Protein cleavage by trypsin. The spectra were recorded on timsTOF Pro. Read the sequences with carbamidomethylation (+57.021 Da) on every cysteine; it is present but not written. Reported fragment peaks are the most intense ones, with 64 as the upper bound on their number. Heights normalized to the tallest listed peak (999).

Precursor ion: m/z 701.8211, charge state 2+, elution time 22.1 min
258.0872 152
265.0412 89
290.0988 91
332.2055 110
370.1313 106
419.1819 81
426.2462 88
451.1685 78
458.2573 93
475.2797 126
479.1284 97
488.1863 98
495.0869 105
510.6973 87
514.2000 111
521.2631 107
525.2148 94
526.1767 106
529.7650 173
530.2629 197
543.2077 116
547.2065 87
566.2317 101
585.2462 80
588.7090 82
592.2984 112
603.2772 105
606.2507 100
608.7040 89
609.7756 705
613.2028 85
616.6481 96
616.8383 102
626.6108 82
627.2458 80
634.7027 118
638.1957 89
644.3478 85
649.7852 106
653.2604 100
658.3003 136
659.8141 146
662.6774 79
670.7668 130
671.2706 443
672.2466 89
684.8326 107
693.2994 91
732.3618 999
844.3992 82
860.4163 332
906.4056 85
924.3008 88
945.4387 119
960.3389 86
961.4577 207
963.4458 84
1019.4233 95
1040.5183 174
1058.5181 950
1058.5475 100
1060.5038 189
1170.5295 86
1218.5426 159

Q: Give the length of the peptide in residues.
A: 12 residues in total.

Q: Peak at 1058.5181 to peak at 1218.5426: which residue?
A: Taking the difference yields 160.0245, in agreement with cysteine (C) with carbamidomethylation, residue mass 160.0306.

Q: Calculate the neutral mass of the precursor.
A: Applying (m/z − 1.00728) × 2 yields 1401.628 Da.

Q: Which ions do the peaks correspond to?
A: y4+ 475.28, y6+ 732.36, y7+ 860.42, y8+ 961.46, y9+ 1058.52, y9++ 529.77, y10+ 1218.54, y10++ 609.78, y11++ 658.30, b6+ 671.27, y4-NH3+ 458.26, y11-NH3++ 649.79, b6-H2O+ 653.26, p-NH3++ 693.30, int(PC) 258.09, int(QPCQ) 514.20, y9++ isotope 530.26

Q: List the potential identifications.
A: SPCPTQPCQLSK
P(correct): 99%

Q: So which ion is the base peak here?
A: m/z 732.3618 is assigned as y6+, that is, the last 6 residues (PCQLSK), charge 1+.

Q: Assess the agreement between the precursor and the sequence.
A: By calculation the m/z is 701.8263, which means an error of -7.4 ppm.

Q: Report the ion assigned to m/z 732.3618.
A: The ion y6+ accounts for m/z 732.3618: the last 6 residues (PCQLSK), charge 1+.